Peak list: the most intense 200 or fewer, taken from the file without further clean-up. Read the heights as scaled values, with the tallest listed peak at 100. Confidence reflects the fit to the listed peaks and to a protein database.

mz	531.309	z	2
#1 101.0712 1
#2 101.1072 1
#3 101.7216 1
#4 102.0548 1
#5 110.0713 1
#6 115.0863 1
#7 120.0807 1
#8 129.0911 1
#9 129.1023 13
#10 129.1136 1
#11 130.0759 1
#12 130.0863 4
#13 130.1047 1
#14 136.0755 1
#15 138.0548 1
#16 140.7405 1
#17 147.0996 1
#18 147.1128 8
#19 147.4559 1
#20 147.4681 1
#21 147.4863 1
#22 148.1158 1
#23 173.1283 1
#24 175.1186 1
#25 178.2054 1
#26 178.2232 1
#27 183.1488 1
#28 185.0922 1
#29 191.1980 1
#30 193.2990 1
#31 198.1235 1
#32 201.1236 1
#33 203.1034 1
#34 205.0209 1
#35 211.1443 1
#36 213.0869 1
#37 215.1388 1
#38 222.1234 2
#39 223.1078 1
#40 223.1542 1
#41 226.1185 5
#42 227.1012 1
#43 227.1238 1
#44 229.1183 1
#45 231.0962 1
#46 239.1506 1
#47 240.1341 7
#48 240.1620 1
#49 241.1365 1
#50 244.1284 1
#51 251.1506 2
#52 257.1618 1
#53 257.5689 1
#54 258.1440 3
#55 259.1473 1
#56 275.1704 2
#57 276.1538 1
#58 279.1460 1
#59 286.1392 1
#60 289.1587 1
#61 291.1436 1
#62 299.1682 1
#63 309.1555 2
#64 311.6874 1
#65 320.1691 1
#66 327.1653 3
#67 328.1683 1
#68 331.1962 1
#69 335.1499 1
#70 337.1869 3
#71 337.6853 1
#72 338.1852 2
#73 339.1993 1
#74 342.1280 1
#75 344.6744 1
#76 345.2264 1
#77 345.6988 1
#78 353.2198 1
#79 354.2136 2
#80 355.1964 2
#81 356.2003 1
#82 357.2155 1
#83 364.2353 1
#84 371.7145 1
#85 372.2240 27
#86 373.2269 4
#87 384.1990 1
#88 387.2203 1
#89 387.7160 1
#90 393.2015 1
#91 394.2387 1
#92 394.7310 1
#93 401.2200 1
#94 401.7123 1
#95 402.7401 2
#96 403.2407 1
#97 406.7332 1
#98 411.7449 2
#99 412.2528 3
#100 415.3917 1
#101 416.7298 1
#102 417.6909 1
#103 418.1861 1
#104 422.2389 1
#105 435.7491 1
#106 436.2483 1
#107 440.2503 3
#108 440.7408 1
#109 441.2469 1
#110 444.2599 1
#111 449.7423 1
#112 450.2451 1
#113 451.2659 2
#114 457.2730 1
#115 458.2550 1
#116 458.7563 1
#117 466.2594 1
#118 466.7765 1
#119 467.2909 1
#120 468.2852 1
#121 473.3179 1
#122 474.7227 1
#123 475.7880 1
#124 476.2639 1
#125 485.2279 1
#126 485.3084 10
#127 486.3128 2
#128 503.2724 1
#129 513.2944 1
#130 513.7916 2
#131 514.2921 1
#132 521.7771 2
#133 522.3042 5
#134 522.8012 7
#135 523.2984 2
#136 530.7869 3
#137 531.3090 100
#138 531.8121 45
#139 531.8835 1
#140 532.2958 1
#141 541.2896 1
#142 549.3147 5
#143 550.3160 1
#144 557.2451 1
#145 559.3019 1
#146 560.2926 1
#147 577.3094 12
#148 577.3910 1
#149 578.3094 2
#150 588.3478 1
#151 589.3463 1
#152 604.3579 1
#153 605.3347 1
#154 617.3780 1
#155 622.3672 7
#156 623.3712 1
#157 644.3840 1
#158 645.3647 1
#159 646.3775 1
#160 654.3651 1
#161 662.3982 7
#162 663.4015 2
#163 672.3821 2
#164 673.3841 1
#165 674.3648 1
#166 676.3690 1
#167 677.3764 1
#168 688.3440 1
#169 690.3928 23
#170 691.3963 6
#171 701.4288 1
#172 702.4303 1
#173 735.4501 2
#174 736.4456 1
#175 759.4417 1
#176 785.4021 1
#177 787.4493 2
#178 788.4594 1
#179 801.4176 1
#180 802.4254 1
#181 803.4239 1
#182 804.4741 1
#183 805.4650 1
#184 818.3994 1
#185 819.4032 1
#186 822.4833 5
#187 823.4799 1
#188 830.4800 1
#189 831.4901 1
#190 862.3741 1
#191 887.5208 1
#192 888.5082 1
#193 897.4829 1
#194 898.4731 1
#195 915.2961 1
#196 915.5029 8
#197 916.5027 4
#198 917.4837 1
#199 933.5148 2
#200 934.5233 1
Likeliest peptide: (pyro)-QKSLHLPQK - 0.99
Mods: cyclisation to pyroglutamate on the N-terminus
Residues whose order the peaks leave open: none
Peak labels: p²⁺ 531.31, p²⁺ 13C 531.81, y(3) 372.22, b(6) 690.39, y(1)-H2O 129.10, b(5) 577.31, y(4) 485.31, y(1) 147.11, b(8) 915.50, b(2) 240.13, y(5) 622.37, a(6) 662.40, b(6) 13C 691.40, int PQ 226.12, p-H2O²⁺ 522.30, a(5) 549.31, y(7) 822.48, y(1)-NH3 130.09, b(8) 13C 916.50, y(3) 13C 373.23, b(6)-NH3²⁺ 337.19, y(2)-NH3 258.14, b(4) 440.25, a(4) 412.25, b(3) 327.17, b(5) 13C 578.31, int SLHL 451.27, b(6)-H2O 672.38, y(2) 275.17, b(3)-H2O 309.16, int SLH 338.19, b(2)-H2O 222.12, y(7)-H2O²⁺ 402.74, y(3)-NH3 355.20, y(7)²⁺ 411.74, b(7) 787.45, y(6) 735.45, a(6) 13C 663.40, y(3)-H2O 354.21, y(4) 13C 486.31, int LH 251.15, b(8)²⁺ 458.26, y(5) 13C 623.37, b(5)-H2O 559.30, y(7) 13C 823.48, immonium H 110.07, y(7)-H2O 804.47, b(6)-H2O 13C 673.38, y(2)-H2O 257.16, a(8) 887.52, b(8)²⁺ 13C 458.76, b(8)-NH3²⁺ 449.74, a(5) 13C 550.32, b(4)-H2O 422.24, y(5)²⁺ 311.69, int SL-CO 173.13, b(2) 13C 241.14, b(4) 13C 441.25, y(4)-NH3 468.29, y(7)-H2O²⁺ 13C 403.24, int LPQ 339.20, b(8)-NH3²⁺ 13C 450.25, b(6)²⁺ 345.70, y(6) 13C 736.45, int PQ-CO 198.12, immonium Q 101.07, int SL 201.12, b(8)-NH3 898.47, int LP-CO 183.15, y(7)-H2O 13C 805.47, int LP 211.14, int LHL 364.24, y(4)-H2O 467.29, immonium K 101.11, b(7) 13C 788.46, a(7) 759.44, int SLH-H2O 320.17, y(8)²⁺ 475.79, b(5)²⁺ 289.16, b(6)-NH3²⁺ 13C 337.69, int PQ 13C 227.12, b(3) 13C 328.17, int HLPQ 476.26, int LH-CO 223.15, a(3) 299.17, y(5)-NH3 605.33, y(2)-NH3 13C 259.15, y(3)-NH3 13C 356.20, b(2)-NH3 223.11

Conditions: Sample conditions: run type: standard; material: synthetic tryptic peptide pool. Spectra were recorded on Orbitrap Fusion ETD using HCD fragmentation. Source: synthetic peptides.